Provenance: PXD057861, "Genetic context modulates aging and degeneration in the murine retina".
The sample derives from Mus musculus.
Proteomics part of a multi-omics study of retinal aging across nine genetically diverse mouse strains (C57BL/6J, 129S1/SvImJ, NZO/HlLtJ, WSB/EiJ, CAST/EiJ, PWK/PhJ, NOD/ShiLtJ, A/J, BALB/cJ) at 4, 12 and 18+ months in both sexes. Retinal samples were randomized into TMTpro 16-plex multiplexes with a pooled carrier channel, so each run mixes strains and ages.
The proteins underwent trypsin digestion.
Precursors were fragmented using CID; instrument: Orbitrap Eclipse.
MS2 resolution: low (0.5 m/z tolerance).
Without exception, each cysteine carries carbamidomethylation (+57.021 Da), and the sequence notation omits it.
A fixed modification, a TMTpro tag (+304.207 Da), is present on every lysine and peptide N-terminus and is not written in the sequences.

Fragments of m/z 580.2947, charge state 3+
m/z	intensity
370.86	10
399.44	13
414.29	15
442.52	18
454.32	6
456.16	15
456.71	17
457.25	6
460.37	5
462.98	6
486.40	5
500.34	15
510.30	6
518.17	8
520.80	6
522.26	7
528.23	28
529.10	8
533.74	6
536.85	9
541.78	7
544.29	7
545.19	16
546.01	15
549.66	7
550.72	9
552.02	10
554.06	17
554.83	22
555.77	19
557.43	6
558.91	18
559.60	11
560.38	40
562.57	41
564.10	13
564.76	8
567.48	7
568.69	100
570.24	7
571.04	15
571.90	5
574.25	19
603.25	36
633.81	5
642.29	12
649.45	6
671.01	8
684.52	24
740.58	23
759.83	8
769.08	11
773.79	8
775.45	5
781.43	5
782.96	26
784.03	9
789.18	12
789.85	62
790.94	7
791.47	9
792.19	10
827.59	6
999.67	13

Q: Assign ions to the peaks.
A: y3 +SHR 399.44 | y5 +FG 603.25 | y6 +H 740.58 | y6^2 370.86 | y7 +S 827.59 | y11^2 649.45 | b1 +H 442.52 | b3 +LE 684.52 | b6 +NNS 999.67 | b6^2 500.34 | b7^2 +H 568.69 | b9^2 +FG 671.01 | b11^2 +SH 782.96 | y7^2 or a1 414.29

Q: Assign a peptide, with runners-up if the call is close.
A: HLENNSHFGSHR
Estimated confidence: very strong
Competing matches: none in contention

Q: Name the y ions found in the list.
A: y3, y5, y6, y7 and y11.

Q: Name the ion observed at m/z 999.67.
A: m/z 999.67 represents b6, namely the first 6 residues (HLENNS), charge 1+.

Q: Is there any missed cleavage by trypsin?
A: Zero.

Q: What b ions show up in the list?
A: b1, b3, b6, b7, b9 and b11.